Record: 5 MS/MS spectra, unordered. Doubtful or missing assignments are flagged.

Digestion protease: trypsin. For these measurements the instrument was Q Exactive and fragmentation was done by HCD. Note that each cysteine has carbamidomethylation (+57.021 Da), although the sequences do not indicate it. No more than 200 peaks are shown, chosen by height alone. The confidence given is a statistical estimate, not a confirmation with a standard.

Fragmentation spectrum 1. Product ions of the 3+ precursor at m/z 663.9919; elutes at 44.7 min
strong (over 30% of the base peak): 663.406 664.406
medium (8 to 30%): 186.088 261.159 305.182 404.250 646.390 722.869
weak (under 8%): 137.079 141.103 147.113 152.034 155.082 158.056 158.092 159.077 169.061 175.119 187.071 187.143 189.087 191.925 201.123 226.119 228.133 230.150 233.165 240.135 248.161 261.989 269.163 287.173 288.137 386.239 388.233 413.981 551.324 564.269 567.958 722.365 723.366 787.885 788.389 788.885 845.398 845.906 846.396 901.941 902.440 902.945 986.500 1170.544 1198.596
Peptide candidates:
1. GQIDMPATASREDVEAAAR as its M+2 isotope | 90%
Order not fixed by the main ion series: G1-Q2, P6-E15
Peaks accounted for:
722.869 → y14^2 M+1
186.088 → b2
175.119 → y1
722.365 → y14^2
788.389 → y15^2 M+1
902.440 → y17^2 M+1
723.366 → y14^2 M+2
169.061 → b2-NH3
787.885 → y15^2
845.398 → y16^2
788.885 → y15^2 M+2
845.906 → y16^2 M+1
158.092 → a2
902.945 → y17^2 M+2
901.941 → y17^2
388.233 → y4

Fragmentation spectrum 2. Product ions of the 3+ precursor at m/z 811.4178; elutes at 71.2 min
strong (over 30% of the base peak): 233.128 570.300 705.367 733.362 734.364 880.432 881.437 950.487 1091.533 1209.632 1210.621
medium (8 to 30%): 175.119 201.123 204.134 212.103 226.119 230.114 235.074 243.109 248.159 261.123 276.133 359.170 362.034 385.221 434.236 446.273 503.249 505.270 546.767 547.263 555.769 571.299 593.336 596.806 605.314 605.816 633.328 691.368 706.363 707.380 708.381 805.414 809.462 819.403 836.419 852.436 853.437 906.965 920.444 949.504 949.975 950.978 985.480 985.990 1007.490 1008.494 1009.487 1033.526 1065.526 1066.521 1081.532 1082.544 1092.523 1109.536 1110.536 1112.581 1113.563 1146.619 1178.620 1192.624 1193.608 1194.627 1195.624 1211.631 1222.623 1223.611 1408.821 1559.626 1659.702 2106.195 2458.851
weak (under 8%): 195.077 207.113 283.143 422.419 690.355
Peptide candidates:
1. RLDANYFQTLPYLENFNKGK as its M+1 isotope | 99%
Order not fixed by the main ion series: R1-L2, A4-N5, N17-K18, G19-K20
Peaks accounted for:
733.362 → b6
880.432 → b7
1209.632 → y10
570.300 → b5
734.364 → b6 M+1
1091.533 → b9-H2O
881.437 → b7 M+1
233.128 → internal PY-CO
705.367 → a6
1109.536 → b9
212.103 → internal QT-H2O
1008.494 → b8
1081.532 → y18^2
1195.624 → a10 M+1
1194.627 → a10
261.123 → internal PY
446.273 → y4
1110.536 → b9 M+1
707.380 → y6
385.221 → b3
853.437 → a7 M+1
1222.623 → b10
605.816 → y10^2 M+1
836.419 → y7
708.381 → y6 M+1
949.504 → y8
852.436 → a7
1112.581 → y9
204.134 → y2
605.314 → y10^2
593.336 → y5
819.403 → y7-NH3
503.249 → internal PYLE
571.299 → b5 M+1
805.414 → precursor-NH3^3
546.767 → b9-NH3^2
276.133 → internal FQ
596.806 → y10-NH3^2
230.114 → internal QT
690.355 → y6-NH3

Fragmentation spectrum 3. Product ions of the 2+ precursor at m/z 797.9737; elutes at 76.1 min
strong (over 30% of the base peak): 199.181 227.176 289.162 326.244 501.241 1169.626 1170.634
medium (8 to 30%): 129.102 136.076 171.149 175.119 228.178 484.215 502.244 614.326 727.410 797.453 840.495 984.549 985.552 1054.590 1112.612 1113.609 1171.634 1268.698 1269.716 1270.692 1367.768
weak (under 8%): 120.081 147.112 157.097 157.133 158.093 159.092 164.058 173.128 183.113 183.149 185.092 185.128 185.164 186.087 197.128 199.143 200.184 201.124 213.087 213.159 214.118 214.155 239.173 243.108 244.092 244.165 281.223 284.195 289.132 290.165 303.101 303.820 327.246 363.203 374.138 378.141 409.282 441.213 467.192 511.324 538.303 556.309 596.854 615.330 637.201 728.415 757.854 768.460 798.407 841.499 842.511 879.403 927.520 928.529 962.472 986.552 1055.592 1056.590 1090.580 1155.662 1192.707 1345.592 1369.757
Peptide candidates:
1. LLVVDRGQILADGPK as its M+1 isotope | 35%
Peaks accounted for:
227.176 → b2
1169.626 → y11
199.181 → a2
1170.634 → y11 M+1
326.244 → b3
1268.698 → y12
228.178 → b2 M+1
1054.590 → y10
129.102 → y1-H2O
1367.768 → y13
1171.634 → y11 M+2
200.184 → a2 M+1
1055.592 → y10 M+1
1056.590 → y10 M+2
327.246 → b3 M+1
244.092 → internal ADG
147.112 → y1
244.165 → y2

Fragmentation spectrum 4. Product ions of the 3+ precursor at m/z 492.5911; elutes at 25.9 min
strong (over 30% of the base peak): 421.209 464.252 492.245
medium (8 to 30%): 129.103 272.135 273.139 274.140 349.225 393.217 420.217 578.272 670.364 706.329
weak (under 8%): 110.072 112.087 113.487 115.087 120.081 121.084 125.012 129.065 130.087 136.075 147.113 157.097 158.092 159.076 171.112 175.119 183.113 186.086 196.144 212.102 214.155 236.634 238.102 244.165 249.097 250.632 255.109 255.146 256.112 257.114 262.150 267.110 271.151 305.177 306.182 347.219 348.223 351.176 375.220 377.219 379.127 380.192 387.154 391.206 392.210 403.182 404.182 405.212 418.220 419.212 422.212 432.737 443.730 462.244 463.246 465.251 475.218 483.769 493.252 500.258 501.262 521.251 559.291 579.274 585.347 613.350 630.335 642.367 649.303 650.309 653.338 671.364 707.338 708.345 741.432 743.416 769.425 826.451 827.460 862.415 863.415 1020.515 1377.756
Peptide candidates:
1. NRQTIGVGAGQMSR as its M+1 isotope | 99%
Order not fixed by the main ion series: N1-R2, Q3-T4, Q11-M12
Peaks accounted for:
706.329 → y7
670.364 → b6
578.272 → y5
500.258 → b4
707.338 → y7 M+1
175.119 → y1
649.303 → y6
741.432 → a7
862.415 → y9
405.212 → b8-NH3^2
671.364 → b6 M+1
579.274 → y5 M+1
642.367 → a6
863.415 → y9 M+1
826.451 → b8
262.150 → y2
769.425 → b7
827.460 → b8 M+1
521.251 → y4
158.092 → y1-NH3
501.262 → b4 M+1
112.087 → immonium R-NH3
250.632 → b4^2
653.338 → b6-NH3
708.345 → y7 M+2
650.309 → y6 M+1
271.151 → b2

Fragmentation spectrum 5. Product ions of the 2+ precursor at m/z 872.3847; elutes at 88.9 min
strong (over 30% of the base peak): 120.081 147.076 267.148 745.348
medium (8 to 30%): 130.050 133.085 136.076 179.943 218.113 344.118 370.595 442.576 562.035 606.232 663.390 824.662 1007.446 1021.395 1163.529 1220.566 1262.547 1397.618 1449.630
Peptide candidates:
1. FFNDGGVFDQIYTAQ with a sodium ion in place of a proton (+21.982 Da) (unlocalised) | 90%
Peaks accounted for:
120.081 → immonium F
267.148 → a2
147.076 → y1
1449.630 → y13
1220.566 → y11
1007.446 → y8
1021.395 → b9
130.050 → y1-NH3
218.113 → y2
1163.529 → y10
1262.547 → b11
136.076 → immonium Y
344.118 → internal NDGG